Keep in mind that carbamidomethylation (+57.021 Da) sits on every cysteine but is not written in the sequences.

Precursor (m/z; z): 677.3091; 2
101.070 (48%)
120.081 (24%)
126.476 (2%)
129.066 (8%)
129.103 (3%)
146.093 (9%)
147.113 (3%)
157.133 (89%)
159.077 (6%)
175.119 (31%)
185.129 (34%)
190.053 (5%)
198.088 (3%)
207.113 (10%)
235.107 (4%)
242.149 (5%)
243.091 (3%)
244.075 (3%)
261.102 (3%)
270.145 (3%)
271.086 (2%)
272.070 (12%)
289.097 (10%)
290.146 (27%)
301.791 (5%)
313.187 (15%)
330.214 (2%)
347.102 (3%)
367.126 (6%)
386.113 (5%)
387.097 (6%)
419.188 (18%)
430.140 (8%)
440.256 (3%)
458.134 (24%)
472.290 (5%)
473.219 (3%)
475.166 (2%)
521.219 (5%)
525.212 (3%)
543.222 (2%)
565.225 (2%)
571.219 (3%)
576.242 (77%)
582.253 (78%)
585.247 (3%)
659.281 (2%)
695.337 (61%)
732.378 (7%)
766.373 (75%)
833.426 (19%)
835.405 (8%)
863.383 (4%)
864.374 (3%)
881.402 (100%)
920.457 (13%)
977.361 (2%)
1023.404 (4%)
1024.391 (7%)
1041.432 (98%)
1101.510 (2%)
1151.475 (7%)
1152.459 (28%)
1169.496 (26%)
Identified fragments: [(175.119, "y1 +R"), (290.146, "y2 +D"), (419.188, "y3 +E"), (582.253, "y4 +Y"), (695.337, "y5 +I"), (766.373, "y6 +A"), (881.402, "y7 +N(+0.98)"), (1041.432, "y8 +C"), (521.219, "y8(2+)"), (1169.496, "y9 +Q"), (585.247, "y9(2+)"), (185.129, "b2 +AI"), (313.187, "b3 +Q"), (473.219, "b4 +C"), (659.281, "b6 +N(+0.98)A"), (565.225, "y4-NH3"), (863.383, "y7-H2O"), (864.374, "y7-NH3"), (1151.475, "y9-H2O"), (1152.459, "y9-NH3"), (576.242, "y9-H2O(2+)"), (571.219, "b5-NH3"), (157.133, "a2"), (242.149, "IQ internal"), (261.102, "QC-CO internal"), (289.097, "QC internal"), (347.102, "CN(+0.98)A internal"), (101.070, "imm Q")]
Proposed peptide: AIQCN(+0.98)AIYEDR (99%)
PTMs: deamidation on N5; Monoisotopic mass: 1352.6031 Da; Precursor error: +0.4 ppm; Bonds covered: 9 of 10; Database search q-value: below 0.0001; Protein match: Argininosuccinate synthase (SMACR_05724, A0A8S9A3T6); Taxon: Sordaria macrospora; Measured neutral mass: 1352.604 Da; Order taken from the database: A1-I2

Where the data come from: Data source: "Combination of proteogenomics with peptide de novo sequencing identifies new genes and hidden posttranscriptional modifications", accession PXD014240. This sample is of Sordaria macrospora origin. Conditions of this sample: strain: R19027 (wild type); genotype: wild type; genome: PRJNA391581; material: mycelium; time: 7 days; medium: BMM liquid medium; method: trypsin digestion, pH 8. Digestion protease: trypsin.